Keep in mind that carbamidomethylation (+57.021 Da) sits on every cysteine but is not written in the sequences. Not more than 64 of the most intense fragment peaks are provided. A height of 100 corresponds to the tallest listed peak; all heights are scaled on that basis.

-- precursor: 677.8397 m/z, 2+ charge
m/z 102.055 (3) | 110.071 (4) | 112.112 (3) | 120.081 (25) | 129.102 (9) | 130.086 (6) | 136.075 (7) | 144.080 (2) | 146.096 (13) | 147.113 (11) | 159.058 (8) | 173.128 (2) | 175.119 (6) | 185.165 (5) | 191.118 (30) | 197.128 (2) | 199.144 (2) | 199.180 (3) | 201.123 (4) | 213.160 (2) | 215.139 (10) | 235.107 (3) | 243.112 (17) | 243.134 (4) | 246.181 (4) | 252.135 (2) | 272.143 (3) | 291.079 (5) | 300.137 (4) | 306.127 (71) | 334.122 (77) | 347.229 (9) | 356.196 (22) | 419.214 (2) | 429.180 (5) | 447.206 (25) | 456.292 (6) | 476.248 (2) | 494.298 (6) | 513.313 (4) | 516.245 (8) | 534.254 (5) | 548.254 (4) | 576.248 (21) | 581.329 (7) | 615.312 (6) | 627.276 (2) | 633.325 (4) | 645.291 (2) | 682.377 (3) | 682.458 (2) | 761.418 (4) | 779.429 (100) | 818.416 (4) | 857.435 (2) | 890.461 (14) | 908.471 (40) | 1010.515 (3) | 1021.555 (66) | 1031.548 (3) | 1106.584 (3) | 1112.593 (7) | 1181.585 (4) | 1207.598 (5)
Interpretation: (+26)-FCLEPTSFTVK (0.90)
Monoisotopic mass: 1353.6639 Da
Precursor mass error: +0.7 ppm
Matched intensity: 74%
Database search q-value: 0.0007
Neutral mass: 1353.665 Da
Order not shown by the fragments: none
Fragment annotation: 147.113 -> y1 +K, 246.181 -> y2 +V, 347.229 -> y3 +T, 494.298 -> y4 +F, 581.329 -> y5 +S, 682.377 -> y6 +T, 779.429 -> y7 +P, 908.471 -> y8 +E, 1021.555 -> y9 +L, 1181.585 -> y10 +C, 334.122 -> b2 +(+26)-FC, 447.206 -> b3 +L, 576.248 -> b4 +E, 129.102 -> y1-H2O, 130.086 -> y1-NH3, 761.418 -> y7-H2O, 890.461 -> y8-H2O, 146.096 -> a1, 306.127 -> a2, 419.214 -> a3, 548.254 -> a4, 173.128 -> internal TV-CO, 201.123 -> internal TV, 215.139 -> internal LE-CO, 235.107 -> internal SF, 243.134 -> internal LE, 534.254 -> internal PTSFT, 633.325 -> internal PTSFTV, 102.055 -> imm. E, 120.081 -> imm. F

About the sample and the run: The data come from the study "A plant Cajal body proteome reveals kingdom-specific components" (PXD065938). The sample was prepared from Nicotiana benthamiana. Recorded for this sample: material: leaf nuclear fractions and isolated Cajal bodies; extract: fluorescence-activated sorted nuclei and particles, crosslink reversed; method: label-free, Orbitrap Exploris 480, top20 HCD; pooled peak list. Digested with trypsin. Where isotope peaks gave a fragment's charge, it was converted to its singly charged m/z.